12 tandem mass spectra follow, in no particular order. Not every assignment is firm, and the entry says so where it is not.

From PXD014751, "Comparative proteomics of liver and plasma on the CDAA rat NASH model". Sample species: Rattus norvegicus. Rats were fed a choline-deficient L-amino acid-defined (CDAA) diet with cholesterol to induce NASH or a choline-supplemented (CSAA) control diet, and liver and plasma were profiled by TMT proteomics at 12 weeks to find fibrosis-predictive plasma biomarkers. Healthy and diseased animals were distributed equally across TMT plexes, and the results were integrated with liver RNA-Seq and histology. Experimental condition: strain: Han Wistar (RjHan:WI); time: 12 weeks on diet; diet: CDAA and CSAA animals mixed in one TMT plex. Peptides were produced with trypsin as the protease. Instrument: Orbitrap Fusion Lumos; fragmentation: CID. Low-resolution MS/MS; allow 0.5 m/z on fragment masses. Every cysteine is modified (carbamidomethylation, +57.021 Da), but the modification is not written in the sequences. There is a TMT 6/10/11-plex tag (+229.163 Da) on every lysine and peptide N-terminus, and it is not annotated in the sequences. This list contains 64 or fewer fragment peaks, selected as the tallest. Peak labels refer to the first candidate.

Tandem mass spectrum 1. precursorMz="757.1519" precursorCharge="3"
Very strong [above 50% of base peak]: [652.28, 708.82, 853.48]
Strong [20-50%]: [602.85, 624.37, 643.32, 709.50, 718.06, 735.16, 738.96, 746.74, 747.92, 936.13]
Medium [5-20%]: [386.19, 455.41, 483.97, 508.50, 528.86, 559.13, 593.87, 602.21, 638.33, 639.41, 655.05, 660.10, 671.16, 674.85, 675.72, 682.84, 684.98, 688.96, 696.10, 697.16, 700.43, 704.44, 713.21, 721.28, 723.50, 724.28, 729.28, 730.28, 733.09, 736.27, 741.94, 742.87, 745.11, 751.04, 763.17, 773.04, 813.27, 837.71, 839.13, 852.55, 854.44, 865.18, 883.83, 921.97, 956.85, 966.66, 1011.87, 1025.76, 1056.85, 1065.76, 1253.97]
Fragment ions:
mz,ion
853.48,y6
966.66,y7
483.97,y7^2
1065.76,y8
1253.97,y10
602.85,b8^2
652.28,b9^2
708.82,b10^2
936.13,b12^2
624.37,b12^3
593.87,b8-H2O^2
643.32,b9-H2O^2
854.44,y6 13C
Peptide call: GKGTTITSVLPKPALV - 80%
Neutral mass: 2268.434 Da

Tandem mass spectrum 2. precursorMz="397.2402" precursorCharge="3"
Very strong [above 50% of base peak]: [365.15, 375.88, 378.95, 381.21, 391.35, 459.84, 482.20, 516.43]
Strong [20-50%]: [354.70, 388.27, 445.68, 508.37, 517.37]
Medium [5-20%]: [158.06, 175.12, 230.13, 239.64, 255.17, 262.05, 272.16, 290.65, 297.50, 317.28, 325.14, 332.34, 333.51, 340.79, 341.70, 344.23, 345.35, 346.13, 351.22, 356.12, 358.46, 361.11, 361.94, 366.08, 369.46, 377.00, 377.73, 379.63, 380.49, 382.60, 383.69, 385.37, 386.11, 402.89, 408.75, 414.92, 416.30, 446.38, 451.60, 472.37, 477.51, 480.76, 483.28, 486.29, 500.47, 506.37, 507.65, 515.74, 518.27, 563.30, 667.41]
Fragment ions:
mz,ion
175.12,y1
272.16,y2
385.37,y3
482.20,y4
667.41,y6
402.89,y7^2
386.11,b1
290.65,b3^2
354.70,b4^2
459.84,b6^2
508.37,b7^2
158.06,y1-NH3
563.30,b3-NH3
391.35,prec-H2O^3
483.28,y4 13C
Peptide call: RHGQPIPR - 99%
Precursor error: -4.6 ppm | Bond coverage: 7 of 7 | Species: Rattus norvegicus | Neutral mass: 1188.699 Da

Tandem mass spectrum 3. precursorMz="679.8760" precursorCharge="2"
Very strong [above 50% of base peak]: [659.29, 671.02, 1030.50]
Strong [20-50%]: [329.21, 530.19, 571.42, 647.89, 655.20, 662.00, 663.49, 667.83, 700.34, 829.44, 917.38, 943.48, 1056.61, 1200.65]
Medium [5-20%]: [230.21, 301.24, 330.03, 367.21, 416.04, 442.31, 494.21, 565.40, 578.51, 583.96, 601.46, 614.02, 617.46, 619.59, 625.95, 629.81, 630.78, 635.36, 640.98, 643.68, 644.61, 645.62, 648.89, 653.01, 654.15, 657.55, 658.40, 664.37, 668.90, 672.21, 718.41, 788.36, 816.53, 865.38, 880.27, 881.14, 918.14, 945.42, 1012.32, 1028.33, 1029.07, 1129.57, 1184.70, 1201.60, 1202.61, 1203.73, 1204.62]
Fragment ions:
mz,ion
530.19,y4
659.29,y5
788.36,y6
917.38,y7
1030.50,y8
329.21,b1
442.31,b2
571.42,b3
700.34,b4
829.44,b5
943.48,b6
1056.61,b7
1184.70,b8
301.24,a1
671.02,prec-H2O^2
Peptide call: VIEEENLQR - 99%
Precursor error: -2.2 ppm | Bond coverage: 8 of 8 | Species: Rattus norvegicus | Neutral mass: 1357.737 Da

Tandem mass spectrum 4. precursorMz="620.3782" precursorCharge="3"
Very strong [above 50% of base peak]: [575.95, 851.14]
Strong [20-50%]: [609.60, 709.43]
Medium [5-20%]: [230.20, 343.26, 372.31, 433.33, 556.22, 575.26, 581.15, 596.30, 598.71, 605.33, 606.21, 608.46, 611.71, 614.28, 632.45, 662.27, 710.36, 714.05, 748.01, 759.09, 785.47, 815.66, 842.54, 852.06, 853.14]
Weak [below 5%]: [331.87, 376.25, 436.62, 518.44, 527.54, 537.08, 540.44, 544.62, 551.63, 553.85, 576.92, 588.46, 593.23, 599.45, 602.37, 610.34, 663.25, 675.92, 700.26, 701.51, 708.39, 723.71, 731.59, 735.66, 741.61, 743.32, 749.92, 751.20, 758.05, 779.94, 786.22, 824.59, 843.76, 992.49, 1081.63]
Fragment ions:
mz,ion
376.25,y1
433.33,y2
596.30,y3
709.43,y4
824.59,y5
759.09,y9^2
343.26,b1
518.44,b5^2
575.95,b6^2
632.45,b7^2
714.05,b8^2
614.28,prec-H2O^3
710.36,y4 13C
Peptide call: IATKYDLYGK - 99%
Precursor error: -2.4 ppm | Bond coverage: 6 of 9 | Neutral mass: 1858.113 Da

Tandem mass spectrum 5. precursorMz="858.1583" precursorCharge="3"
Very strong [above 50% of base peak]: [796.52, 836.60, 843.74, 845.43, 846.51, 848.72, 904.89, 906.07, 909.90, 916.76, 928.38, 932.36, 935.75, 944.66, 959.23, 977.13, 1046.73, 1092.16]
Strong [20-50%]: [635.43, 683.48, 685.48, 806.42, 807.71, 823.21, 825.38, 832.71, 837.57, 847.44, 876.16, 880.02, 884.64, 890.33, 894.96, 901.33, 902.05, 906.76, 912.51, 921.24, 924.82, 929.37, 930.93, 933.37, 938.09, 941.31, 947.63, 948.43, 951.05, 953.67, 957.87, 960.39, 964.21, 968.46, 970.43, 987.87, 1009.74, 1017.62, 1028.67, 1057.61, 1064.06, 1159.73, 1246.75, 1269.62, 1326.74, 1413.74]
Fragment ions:
mz,ion
685.48,y5
1057.61,y9
1269.62,y11
635.43,y11^2
1326.74,y12
1413.74,y13
807.71,y15^2
683.48,b5
796.52,b6
1046.73,b8
1159.73,b9
1246.75,b10
944.66,y8 or b17^2
Peptide call: LGIGLLYSLSGPDLSTALIHFR - 90%
Precursor error: -3.8 ppm | Bond coverage: 9 of 21 | Species: Rattus norvegicus | Neutral mass: 2571.453 Da

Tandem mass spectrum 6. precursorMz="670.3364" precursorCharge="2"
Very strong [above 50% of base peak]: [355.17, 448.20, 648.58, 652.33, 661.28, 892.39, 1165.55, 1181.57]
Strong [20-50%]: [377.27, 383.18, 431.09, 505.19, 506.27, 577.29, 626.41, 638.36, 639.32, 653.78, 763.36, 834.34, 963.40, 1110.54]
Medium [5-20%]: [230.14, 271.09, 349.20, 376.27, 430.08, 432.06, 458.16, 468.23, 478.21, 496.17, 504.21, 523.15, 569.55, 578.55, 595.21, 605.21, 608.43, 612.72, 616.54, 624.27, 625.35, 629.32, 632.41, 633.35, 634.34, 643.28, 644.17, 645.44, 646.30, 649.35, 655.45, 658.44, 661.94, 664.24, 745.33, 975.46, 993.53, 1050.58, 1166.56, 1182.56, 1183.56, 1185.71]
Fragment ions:
mz,ion
448.20,y4
763.36,y7
834.34,y8
963.40,y9
377.27,b1
506.27,b2
664.24,b4
892.39,b6
993.53,b7
1050.58,b8
1165.55,b9
646.30,b4-H2O
975.46,b7-H2O
349.20,a1
478.21,a2
577.29,y5 or b3
745.33,y7-H2O or b5-H2O
661.28,prec-H2O^2
1166.56,b9 13C
Peptide call: FEASVETGDR - 99%
Precursor error: -2.7 ppm | Bond coverage: 8 of 9 | Species: Rattus norvegicus | Neutral mass: 1338.658 Da

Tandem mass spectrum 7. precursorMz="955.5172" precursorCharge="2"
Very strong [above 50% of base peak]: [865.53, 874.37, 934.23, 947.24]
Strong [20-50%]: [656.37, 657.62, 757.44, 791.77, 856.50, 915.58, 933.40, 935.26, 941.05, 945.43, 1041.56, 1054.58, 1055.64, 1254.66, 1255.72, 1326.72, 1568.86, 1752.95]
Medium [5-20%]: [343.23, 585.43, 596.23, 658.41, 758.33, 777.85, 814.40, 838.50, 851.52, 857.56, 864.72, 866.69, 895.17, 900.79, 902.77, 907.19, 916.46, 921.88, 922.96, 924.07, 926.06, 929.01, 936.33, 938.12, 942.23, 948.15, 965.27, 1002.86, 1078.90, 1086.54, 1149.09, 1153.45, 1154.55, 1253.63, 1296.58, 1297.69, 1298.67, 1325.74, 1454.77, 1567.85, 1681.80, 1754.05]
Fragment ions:
mz,ion
596.23,y5
1054.58,y9
1153.45,y10
1254.66,y11
1325.74,y12
1567.85,y14
343.23,b1
585.43,b3
656.37,b4
757.44,b5
856.50,b6
838.50,b6-H2O
1297.69,b10-NH3
857.56,b6 13C
1255.72,y11 13C
1298.67,b10-NH3 13C
Peptide call: LNQATVTSNRPGLFY - 99%
Precursor error: -3.2 ppm | Bond coverage: 6 of 14 | Species: Rattus norvegicus | Neutral mass: 1909.020 Da

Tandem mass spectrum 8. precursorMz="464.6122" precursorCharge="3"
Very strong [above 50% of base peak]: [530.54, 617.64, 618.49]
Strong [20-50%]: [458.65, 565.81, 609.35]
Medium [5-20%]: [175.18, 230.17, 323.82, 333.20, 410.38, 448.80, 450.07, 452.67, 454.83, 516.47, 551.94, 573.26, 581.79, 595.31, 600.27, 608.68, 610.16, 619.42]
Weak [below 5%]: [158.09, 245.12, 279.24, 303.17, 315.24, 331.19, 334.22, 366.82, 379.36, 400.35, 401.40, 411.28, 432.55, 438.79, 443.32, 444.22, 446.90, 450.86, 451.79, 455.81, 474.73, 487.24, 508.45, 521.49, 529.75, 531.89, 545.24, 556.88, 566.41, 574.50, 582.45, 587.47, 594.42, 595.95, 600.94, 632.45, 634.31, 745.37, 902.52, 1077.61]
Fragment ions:
mz,ion
175.18,y1
333.20,y3
410.38,y5^2
474.73,y6^2
331.19,b1
573.26,b3
530.54,b5^2
565.81,b6^2
609.35,b7^2
245.12,y2-NH3
315.24,y3-H2O
556.88,b6-H2O^2
600.27,b7-H2O^2
458.65,prec-H2O^3
Peptide call: TLEKEASR - 99%
Precursor error: -2.7 ppm | Bond coverage: 6 of 7 | Species: Rattus norvegicus | Neutral mass: 1390.815 Da

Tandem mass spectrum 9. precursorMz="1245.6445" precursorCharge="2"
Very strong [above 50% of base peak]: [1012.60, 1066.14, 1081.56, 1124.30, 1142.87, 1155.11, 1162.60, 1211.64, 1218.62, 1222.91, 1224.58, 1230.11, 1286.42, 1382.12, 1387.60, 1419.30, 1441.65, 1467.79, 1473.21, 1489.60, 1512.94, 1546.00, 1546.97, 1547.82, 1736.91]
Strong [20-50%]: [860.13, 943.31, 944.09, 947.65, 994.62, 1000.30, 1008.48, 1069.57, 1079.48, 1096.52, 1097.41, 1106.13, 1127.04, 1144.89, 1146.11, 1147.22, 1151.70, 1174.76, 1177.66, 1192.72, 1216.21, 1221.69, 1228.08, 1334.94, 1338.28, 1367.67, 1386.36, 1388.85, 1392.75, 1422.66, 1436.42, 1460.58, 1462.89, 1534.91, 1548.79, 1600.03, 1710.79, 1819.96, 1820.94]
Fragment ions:
mz,ion
1819.96,y17
1441.65,b13
1736.91,b16
1820.94,y17 13C
Peptide call: AVATVGPISVAMDASHPSLQFY - 45%
Neutral mass: 2489.274 Da

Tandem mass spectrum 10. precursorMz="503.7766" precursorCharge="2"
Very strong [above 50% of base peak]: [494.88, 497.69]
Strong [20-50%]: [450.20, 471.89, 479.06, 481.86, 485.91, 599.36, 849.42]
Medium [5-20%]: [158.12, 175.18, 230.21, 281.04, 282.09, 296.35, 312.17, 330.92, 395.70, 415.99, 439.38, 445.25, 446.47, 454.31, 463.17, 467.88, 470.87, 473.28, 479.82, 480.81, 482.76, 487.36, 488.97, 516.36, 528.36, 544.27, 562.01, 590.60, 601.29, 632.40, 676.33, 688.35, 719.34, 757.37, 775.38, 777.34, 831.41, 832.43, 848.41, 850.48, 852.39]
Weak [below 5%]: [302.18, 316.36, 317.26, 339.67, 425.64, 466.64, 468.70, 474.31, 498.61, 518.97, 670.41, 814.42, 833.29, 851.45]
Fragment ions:
mz,ion
175.18,y1
463.17,y5
676.33,y7
445.25,b2
544.27,b3
601.29,b4
688.35,b5
775.38,b6
832.43,b7
158.12,y1-NH3
302.18,y3-NH3
670.41,b5-H2O
757.37,b6-H2O
814.42,b7-H2O
516.36,a3
494.88,prec-H2O^2
833.29,b7 13C
Peptide call: TNVGSSGR - 99%
Precursor error: -1.9 ppm | Bond coverage: 7 of 7 | Species: Rattus norvegicus | Neutral mass: 1005.539 Da

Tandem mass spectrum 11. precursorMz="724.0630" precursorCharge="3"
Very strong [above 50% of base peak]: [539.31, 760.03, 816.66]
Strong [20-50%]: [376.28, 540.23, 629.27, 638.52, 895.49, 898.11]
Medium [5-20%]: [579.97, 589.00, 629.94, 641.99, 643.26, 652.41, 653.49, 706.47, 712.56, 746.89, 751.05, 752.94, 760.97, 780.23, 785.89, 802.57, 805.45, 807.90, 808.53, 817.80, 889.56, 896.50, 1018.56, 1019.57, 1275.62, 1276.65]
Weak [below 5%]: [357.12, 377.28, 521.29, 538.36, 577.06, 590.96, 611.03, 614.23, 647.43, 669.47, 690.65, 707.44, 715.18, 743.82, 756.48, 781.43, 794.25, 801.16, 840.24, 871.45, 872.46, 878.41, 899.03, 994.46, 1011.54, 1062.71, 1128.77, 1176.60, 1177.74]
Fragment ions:
mz,ion
376.28,y1
539.31,y2
652.41,y3
895.49,y5
577.06,y8^2
756.48,b5
871.45,b6
1018.56,b7
538.36,b8^2
1176.60,b9
589.00,b9^2
1275.62,b10
638.52,b10^2
760.03,b12^2
816.66,b13^2
898.11,b14^2
521.29,y2-H2O
579.97,b9-H2O^2
629.27,b10-H2O^2
751.05,b12-H2O^2
807.90,b13-H2O^2 or b13-NH3^2
377.28,y1 13C
540.23,y2 13C
653.49,y3 13C
896.50,y5 13C
1019.57,b7 13C
1177.74,b9 13C
1276.65,b10 13C
Peptide call: LADINDFGTVNEIYK - 99%
Precursor error: -2.4 ppm | Bond coverage: 9 of 14 | Neutral mass: 2169.167 Da

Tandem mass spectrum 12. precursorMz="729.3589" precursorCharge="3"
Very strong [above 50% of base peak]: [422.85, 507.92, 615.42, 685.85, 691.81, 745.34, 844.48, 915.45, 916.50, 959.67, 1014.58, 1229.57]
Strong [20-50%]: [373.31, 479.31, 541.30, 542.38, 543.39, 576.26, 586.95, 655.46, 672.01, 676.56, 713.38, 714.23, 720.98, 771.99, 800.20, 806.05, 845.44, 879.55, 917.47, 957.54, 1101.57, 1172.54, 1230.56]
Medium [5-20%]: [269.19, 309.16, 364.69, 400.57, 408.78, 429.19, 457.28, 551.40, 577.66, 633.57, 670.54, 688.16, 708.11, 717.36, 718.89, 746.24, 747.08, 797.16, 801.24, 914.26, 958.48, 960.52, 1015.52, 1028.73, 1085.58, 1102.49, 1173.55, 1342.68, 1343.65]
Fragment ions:
mz,ion
269.19,y2
429.19,y3
576.26,y4
713.38,y5
800.20,y6
915.45,y7
507.92,y8^2
1101.57,y9
551.40,y9^2
1172.54,y10
1229.57,y11
615.42,y11^2
1342.68,y12
672.01,y12^2
457.28,b2
309.16,b3^2
745.34,b4
844.48,b5
957.54,b6
1014.58,b7
1085.58,b8
543.39,b8^2
806.05,b13^2
879.55,b14^2
959.67,b15^2
685.85,b16^3
797.16,b13-H2O^2
586.95,y10^2 or b9^2
746.24,b4 13C
801.24,y6 13C
845.44,b5 13C
916.50,y7 13C
958.48,b6 13C
1015.52,b7 13C
1102.49,y9 13C
1173.55,y10 13C
1230.56,y11 13C
1343.65,y12 13C
Peptide call: LNCQVIGASVDSHFCHL - 99%
Precursor error: -2.9 ppm | Bond coverage: 15 of 16 | Neutral mass: 2185.055 Da